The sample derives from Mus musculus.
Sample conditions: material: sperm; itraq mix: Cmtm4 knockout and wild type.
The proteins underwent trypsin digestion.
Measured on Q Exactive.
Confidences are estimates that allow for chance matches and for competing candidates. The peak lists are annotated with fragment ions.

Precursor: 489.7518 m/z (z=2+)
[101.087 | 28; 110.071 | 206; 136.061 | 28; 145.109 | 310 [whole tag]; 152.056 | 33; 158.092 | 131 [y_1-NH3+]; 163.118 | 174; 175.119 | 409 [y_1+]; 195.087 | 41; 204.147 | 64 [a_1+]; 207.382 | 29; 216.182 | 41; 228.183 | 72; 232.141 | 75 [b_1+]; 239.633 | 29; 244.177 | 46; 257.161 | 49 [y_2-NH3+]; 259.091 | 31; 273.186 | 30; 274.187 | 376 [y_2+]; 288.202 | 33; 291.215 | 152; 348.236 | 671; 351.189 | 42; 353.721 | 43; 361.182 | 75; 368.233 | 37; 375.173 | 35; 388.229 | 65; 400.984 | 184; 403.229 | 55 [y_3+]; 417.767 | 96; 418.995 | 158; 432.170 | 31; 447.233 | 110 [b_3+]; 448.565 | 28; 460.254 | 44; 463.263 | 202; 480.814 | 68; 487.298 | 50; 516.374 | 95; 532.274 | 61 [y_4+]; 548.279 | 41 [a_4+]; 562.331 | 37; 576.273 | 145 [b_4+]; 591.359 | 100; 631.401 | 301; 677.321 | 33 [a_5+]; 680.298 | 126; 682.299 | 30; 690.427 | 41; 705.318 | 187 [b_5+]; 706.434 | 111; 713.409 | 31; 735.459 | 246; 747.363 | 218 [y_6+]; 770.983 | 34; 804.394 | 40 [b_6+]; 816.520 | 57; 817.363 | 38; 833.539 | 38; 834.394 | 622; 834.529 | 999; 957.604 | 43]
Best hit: [+144.1021]-SSQEEVR - 0.98
Modified residues: an iTRAQ 4-plex tag on the N-terminus; Precursor mass error: -0.9 ppm; Explained intensity: 29%; Bond coverage: 5 of 6; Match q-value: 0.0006; Residues the ladder does not order: S2-Q3